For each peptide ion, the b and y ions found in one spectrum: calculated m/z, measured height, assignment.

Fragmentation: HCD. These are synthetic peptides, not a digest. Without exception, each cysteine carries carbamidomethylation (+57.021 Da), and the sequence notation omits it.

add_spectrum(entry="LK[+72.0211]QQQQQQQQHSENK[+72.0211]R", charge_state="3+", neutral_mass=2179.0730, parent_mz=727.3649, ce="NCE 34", mz_array=[175.119,314.207,442.266,618.321,705.353,842.411,869.914,933.944,970.470,1098.529,1226.587,1354.646], intensity_array=[288,1000,203,261,644,782,166,379,279,296,278,234], annotation=["y1+","b2+","b3+","y4+","y5+","y6+","y13++","y14++","y7+","y8+","y9+","y10+"])

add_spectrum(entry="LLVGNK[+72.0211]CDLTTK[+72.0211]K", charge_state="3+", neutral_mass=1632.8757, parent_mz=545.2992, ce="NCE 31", mz_array=[147.113,227.175,275.166,326.244,347.229,349.216,448.277,497.308,549.324,644.334,662.408,697.424,777.435,1287.661], intensity_array=[424,835,57,54,428,147,425,17,1000,105,336,22,507,88], annotation=["y1+","b2+","y4++","b3+","y2+","b6++","y3+","b5+","y4+","b11++","y5+","b6+","y6+","b11+"])

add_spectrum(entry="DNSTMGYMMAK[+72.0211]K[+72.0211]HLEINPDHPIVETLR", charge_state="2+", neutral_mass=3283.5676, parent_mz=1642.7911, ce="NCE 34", mz_array=[175.119,389.251,518.293,617.362,827.499,964.557,1176.637,1290.680,1403.764,1532.807,1645.891], intensity_array=[129,142,102,89,629,1000,328,225,137,160,76], annotation=["y1+","y3+","y4+","y5+","y7+","y8+","y10+","y11+","y12+","y13+","y14+"])

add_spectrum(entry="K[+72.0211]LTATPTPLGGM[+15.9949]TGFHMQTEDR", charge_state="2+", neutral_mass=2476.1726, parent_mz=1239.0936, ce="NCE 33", mz_array=[175.119,290.146,314.207,415.255,486.292,587.340,648.295,779.335,846.877,916.394,1063.463,1120.484,1221.532,1692.747], intensity_array=[477,322,1000,854,174,151,180,320,273,477,162,398,216,181], annotation=["y1+","y2+","b2+","b3+","b4+","b5+","y5+","y6+","y15++","y7+","y8+","y9+","y10+","y15+"])

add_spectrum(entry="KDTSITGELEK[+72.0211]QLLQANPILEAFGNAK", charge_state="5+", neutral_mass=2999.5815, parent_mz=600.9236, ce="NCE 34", mz_array=[147.113,173.092,218.150,244.129,389.214,536.283,587.317,686.865,701.857,703.362,863.978], intensity_array=[502,87,109,212,265,129,489,1000,243,148,213], annotation=["y1+","b3++","y2+","b2+","y4+","y5+","y11++","y13++","b12++","b7+","y16++"])